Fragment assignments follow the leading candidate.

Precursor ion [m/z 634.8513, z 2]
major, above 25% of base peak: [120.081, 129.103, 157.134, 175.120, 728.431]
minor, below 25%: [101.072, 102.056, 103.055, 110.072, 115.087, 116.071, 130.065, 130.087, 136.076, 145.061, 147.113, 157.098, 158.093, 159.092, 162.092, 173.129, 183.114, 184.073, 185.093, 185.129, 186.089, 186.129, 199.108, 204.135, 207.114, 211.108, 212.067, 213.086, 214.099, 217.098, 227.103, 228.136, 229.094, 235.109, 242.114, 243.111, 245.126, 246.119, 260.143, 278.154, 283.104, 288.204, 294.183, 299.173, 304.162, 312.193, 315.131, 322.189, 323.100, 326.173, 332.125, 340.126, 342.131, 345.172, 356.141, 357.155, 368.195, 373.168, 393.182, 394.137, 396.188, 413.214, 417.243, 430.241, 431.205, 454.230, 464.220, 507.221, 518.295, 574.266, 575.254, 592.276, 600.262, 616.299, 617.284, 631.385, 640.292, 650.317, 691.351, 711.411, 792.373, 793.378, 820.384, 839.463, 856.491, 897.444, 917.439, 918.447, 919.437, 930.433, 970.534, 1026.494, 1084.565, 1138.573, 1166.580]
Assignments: 175.120 [y1 +R] | 304.162 [y2 +E] | 417.243 [y3 +I] | 518.295 [y4 +T] | 631.385 [y5 +L] | 728.431 [y6 +P] | 856.491 [y7 +Q] | 970.534 [y8 +N] | 1084.565 [y9 +N] | 185.129 [b2 +LA] | 299.173 [b3 +N] | 413.214 [b4 +N] | 158.093 [y1-NH3] | 711.411 [y6-NH3] | 839.463 [y7-NH3] | 1138.573 [y10-NH3] | 396.188 [b4-NH3] | 157.134 [a2] | 294.183 [int(PLT-H2O)] | 312.193 [int(PLT)] | 357.155 [int(NNQ)] | 101.072 [Imm-Q] | 102.056 [Imm-E]
First choice: LANNQPLTIER (almost certain, 99%)
Molecular formula: C54H93N17O18; Precursor mass error: -0.3 ppm; Share of listed intensity explained: 36%; Bond coverage: 9 of 10; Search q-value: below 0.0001; Organism: Neurospora crassa; Order not shown by the fragments: L1-A2

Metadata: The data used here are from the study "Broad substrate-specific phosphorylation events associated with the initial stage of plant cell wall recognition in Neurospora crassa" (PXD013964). The biological source of the sample is Neurospora crassa. Sample details: strain: FGSC 2489; genotype: wild type; medium: Vogel's salts, pre-grown on 2% sucrose; treatment: cellobiose; dose: 0.5%; time: 2 minute. The enzyme used for digestion was trypsin. Instrument | Q Exactive.